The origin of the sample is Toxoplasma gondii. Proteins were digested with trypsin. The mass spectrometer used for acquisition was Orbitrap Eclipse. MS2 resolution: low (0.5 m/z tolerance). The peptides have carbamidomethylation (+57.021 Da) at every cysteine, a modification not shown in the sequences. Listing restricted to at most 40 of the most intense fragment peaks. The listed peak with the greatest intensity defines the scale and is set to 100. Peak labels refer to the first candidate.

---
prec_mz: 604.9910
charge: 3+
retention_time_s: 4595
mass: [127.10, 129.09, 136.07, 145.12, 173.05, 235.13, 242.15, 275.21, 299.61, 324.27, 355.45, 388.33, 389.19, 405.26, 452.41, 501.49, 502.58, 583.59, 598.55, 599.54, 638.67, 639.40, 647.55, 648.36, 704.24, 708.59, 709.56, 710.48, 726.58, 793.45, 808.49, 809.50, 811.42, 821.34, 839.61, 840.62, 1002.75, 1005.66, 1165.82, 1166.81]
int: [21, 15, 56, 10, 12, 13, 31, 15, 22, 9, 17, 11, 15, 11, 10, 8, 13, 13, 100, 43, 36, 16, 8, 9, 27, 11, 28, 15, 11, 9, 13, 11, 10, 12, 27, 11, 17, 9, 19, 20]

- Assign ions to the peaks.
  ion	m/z
y5	598.55
imm Y	136.07
y5 13C	599.54
b3-H2O	242.15
y6-NH3	709.56
y11 2+	704.24
y7	839.61
y9	1165.82
y8	1002.75
b4-H2O	389.19
y6-NH3 13C	710.48
y2	275.21
y1-H2O	129.09
y9 2+	583.59
b2	173.05
y13 2+	821.34
y6	726.58
y3	388.33
y7 13C	840.62
y6-H2O	708.59
b7	811.42
a2	145.12
b6	648.36
b7-H2O	793.45
y4	501.49
y10 2+	647.55

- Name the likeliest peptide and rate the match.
  GDSM(ox)LQYYLQPLLKK (very strong, 99%)